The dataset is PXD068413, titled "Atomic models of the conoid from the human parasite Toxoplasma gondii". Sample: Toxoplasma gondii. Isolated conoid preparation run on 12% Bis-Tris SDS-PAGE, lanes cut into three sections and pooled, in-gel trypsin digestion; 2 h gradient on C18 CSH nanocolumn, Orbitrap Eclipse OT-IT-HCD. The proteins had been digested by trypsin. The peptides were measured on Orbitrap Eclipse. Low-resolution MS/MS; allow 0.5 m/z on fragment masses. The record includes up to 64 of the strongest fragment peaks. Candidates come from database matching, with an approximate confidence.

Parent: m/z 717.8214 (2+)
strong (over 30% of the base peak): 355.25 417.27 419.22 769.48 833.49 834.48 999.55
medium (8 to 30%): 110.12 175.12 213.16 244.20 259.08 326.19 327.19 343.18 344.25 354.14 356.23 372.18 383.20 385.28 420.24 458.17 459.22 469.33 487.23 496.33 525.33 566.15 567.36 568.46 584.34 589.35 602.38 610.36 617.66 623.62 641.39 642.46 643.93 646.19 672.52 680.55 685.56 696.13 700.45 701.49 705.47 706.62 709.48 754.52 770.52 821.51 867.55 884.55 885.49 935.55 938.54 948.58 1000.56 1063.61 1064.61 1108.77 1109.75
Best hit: GSGGLDDPM[Oxidation]GLPM[Oxidation]R
Confidence: near certain
Other candidates: none
Mods: oxidation on M9 and oxidation on M13
Calculated monoisotopic mass: 1433.6279 Da
Mass error: +0.2 ppm
Share of listed intensity explained: 39%
Bonds covered: 7 of 13
Protein match: Uncharacterized protein (TGME49_239300, S8GG84)
Protein positions: 72-85
Precursor neutral mass: 1433.628 Da
Order not fixed by the main ion series: G1-G4, P8-M9, G10-L11, P12-M13
Peaks accounted for: 175.12 y1, 259.08 b4, 344.25 a5, 354.14 b5-H2O, 372.18 b5, 417.27 y7^2+, 419.22 y3, 420.24 y3 iso1, 469.33 b6-H2O, 487.23 b6, 584.34 b7-H2O, 589.35 y5, 602.38 b7, 833.49 y7, 834.48 y7 iso1, 948.58 y8, 1063.61 y9, 1064.61 y9 iso1